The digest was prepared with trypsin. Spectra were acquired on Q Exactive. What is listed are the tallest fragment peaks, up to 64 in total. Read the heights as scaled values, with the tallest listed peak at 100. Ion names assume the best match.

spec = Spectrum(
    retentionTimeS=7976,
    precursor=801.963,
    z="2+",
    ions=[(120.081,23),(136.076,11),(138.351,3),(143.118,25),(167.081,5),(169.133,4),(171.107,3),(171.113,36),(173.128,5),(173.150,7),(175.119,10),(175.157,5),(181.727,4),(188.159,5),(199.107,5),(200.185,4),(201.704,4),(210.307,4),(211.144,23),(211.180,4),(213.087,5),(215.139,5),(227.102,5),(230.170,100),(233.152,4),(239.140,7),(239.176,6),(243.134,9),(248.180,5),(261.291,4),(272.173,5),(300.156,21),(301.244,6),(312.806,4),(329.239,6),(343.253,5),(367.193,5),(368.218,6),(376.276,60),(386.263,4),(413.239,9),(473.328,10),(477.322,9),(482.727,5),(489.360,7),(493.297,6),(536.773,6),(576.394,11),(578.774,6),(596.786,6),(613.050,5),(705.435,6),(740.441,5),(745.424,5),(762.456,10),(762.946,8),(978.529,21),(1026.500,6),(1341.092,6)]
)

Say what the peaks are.
376.28 is y1, 489.36 is y2, 576.39 is y3, 705.44 is y4, 762.46 is y5, 978.53 is y7, 171.11 is b2, 300.16 is b3, 413.24 is b4, 745.42 is y5-NH3, 143.12 is a2, 230.17 is intact tag

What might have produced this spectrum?
1. GLELLVSEGESIK(tmt) | confident, 99%

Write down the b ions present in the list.
b2, b3 and b4.